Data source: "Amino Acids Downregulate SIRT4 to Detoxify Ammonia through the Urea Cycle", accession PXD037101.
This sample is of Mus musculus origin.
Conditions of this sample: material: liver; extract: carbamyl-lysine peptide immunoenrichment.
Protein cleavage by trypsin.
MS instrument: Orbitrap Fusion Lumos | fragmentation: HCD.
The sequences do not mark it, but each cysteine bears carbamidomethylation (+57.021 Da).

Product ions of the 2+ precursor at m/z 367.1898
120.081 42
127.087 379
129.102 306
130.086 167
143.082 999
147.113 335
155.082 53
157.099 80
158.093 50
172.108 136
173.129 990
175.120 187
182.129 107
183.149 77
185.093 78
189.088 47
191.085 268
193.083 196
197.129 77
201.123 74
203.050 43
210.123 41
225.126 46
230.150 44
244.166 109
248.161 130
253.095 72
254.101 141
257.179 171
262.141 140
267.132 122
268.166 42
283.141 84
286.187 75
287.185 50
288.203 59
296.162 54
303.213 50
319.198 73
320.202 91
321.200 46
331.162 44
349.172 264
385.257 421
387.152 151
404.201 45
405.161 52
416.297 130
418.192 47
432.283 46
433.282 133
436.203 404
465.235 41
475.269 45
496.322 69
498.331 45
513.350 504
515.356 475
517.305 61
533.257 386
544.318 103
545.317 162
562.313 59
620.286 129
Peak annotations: 129.102 -> y1-H2O, 130.086 -> y1-NH3, 147.113 -> y1, 173.129 -> a2, 201.123 -> b2, 262.141 -> y2, 267.132 -> y5++, 331.162 -> y3-H2O, 349.172 -> y3, 387.152 -> PSSD internal, 418.192 -> y4-H2O, 436.203 -> y4, 533.257 -> y5
Assignment: SLPSSDK - 0.95
PTMs: none | Molecular formula: C30H52N8O13 | Calculated monoisotopic mass: 732.3654 Da | Precursor error: -0.5 ppm | Intensity explained: 34% | Residues whose order the peaks leave open: S1-L2